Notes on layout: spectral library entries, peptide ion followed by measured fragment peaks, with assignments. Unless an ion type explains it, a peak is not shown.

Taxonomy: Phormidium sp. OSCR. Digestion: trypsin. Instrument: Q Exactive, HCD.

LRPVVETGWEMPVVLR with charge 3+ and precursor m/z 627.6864
158.092 5 y1-NH3
159.078 3 internal TG
159.091 57 W immonium
169.133 10 internal PV-CO
175.119 36 y1
185.164 6 internal VL-CO
197.128 12 internal PV
201.123 11 internal VE-CO
213.159 4 internal VL
229.117 10 internal VE
253.165 11 b2-NH3
270.191 7 b2
288.203 6 y2
292.200 16 y5^2
296.197 7 internal PVV
316.130 6 internal WE
387.269 13 y3
466.312 6 b4
486.335 8 y4
565.381 9 b5
566.370 5 y5-NH3
583.392 100 y5
584.308 6 b10^2
694.424 17 b6
714.432 42 y6
825.472 5 y7-H2O
843.476 32 y7
852.492 38 b8
1038.565 16 b9
1086.575 3 y9
1167.616 25 b10
1169.601 2 y10-H2O
1298.655 3 b11
Conf.: almost certain

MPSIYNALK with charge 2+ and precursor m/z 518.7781
84.081 12 K-NH3 immonium
86.097 46 L/I immonium
104.053 60 M immonium
129.102 14 y1-H2O
130.086 10 y1-NH3
136.075 100 Y immonium
147.112 12 y1
201.105 7 a2
229.098 3 b2
260.195 6 y2
280.163 2 internal PSI-H2O
298.119 1 b3-H2O
298.175 2 internal PSI
299.173 1 internal NAL
316.132 4 b3
331.232 2 y3
349.150 5 internal YNA
445.275 4 y4
453.256 15 y8^2
608.339 14 y5
646.318 1 internal PSIYNA
721.421 9 y6
808.454 18 y7
905.503 10 y8
Conf.: almost certain

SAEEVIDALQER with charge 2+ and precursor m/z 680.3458
101.071 18 Q immonium
102.055 16 E immonium
131.081 36 a2
157.134 10 internal AL-CO
158.093 4 y1-NH3
159.076 43 b2
173.092 4 internal AE-CO
175.119 46 y1
185.128 14 internal AL
201.087 13 internal AE
201.123 16 internal EV-CO
229.118 8 internal EV
231.097 4 internal EE-CO
258.108 4 internal QE
259.092 34 internal EE
270.109 4 b3-H2O
288.119 22 b3
304.163 8 y2
340.151 9 internal EEV-H2O
358.160 14 internal EEV
399.149 10 b4-H2O
417.162 41 b4
488.237 5 a5
498.221 11 b5-H2O
516.229 16 b5
545.305 21 y4
616.345 37 y5
731.368 68 y6
844.453 100 y7
943.523 37 y8
1072.563 22 y9
1201.602 4 y10
Conf.: highly likely